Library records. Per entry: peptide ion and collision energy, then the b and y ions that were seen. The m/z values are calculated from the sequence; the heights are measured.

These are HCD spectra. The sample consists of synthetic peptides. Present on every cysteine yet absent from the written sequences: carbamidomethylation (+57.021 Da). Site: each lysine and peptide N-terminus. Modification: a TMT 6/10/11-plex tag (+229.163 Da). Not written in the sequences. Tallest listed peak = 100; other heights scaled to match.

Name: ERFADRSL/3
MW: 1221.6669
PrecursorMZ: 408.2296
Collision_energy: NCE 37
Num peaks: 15
132.102 18 y1
219.134 13 y2
258.161 44 b2²⁺
331.695 7 b3²⁺
359.213 35 b1
367.213 11 b4²⁺
375.235 38 y3
424.727 100 b5²⁺
432.738 14 y7²⁺
490.262 40 y4
502.777 4 b6²⁺
546.293 2 b7²⁺
561.299 54 y5
708.367 23 y6
848.446 7 b5

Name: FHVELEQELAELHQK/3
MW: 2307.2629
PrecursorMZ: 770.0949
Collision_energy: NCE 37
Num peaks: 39
257.652 4 b2²⁺
307.187 6 b3²⁺
321.200 43 y3²⁺
371.708 36 b4²⁺
376.276 89 y1
377.742 11 y4²⁺
428.250 23 b5²⁺
442.264 4 y5²⁺
477.782 6 y6²⁺
492.771 38 b6²⁺
504.334 89 y2
514.298 40 b2
534.324 6 y7²⁺
556.801 49 b7²⁺
613.366 23 b3
621.322 100 b8²⁺
641.393 68 y3
677.864 21 b9²⁺
713.382 9 b10²⁺
727.396 2 y10²⁺
742.409 45 b4
754.477 26 y4
777.904 6 b11²⁺
855.493 26 b5
883.520 21 y5
954.557 26 y6
966.523 4 y14²⁺
967.004 6 b14²⁺
984.535 36 b6
1067.641 11 y7
1112.594 13 b7
1196.684 11 y8
1241.636 19 b8
1324.742 2 y9
1354.720 6 b9
1425.758 4 b10
1453.785 2 y10
1554.800 9 b11
1667.884 2 b12

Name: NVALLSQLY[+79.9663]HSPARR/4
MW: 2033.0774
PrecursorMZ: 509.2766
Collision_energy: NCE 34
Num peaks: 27
175.119 16 y1
250.159 2 y4²⁺
293.675 3 y5²⁺
331.220 1 y2
344.213 18 b1
360.510 2 y8³⁺
362.204 13 y6²⁺
402.257 1 y3
403.196 1 y9³⁺
432.207 14 y10³⁺
443.282 61 b2
469.901 5 y11³⁺
483.719 18 y7²⁺
499.310 13 y4
514.319 100 b3
540.261 31 y8²⁺
586.342 8 y5
604.290 4 y9²⁺
627.403 81 b4
647.806 75 y10²⁺
704.348 23 y11²⁺
723.401 3 y6
740.487 7 b5
760.890 9 y12²⁺
827.519 1 b6
966.431 2 y7
1079.515 1 y8

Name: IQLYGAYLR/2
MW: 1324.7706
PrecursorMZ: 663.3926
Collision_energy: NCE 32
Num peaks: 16
175.119 100 y1
288.203 5 y2
343.254 75 b1
451.266 4 y3
471.313 44 b2
522.303 4 y4
579.325 18 y5
584.397 36 b3
742.388 33 y6
747.460 22 b4
804.482 34 b5
855.472 35 y7
875.519 85 b6
983.531 98 y8
1038.582 70 b7
1151.666 42 b8

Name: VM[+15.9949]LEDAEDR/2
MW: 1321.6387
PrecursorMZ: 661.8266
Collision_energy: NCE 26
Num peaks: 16
175.119 97 y1
290.146 71 y2
329.239 26 b1
419.188 3 y3
476.274 7 b2
490.226 100 y4
589.358 3 b3
605.253 12 y5
718.401 15 b4
734.295 6 y6
833.428 68 b5
847.379 9 y7
904.465 9 b6
994.415 18 y8
1033.507 44 b7
1148.534 58 b8

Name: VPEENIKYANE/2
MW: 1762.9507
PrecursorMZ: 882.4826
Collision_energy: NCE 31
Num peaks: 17
262.103 1 y2
329.239 66 b1
555.334 3 b3
634.884 12 b7²⁺
684.377 5 b4
716.416 11 b8²⁺
718.367 8 y10²⁺
751.935 11 b9²⁺
798.419 6 b5
808.956 14 b10²⁺
853.462 15 y5
911.504 5 b6
966.546 4 y6
1080.589 7 y7
1209.631 7 y8
1338.674 3 y9
1435.727 100 y10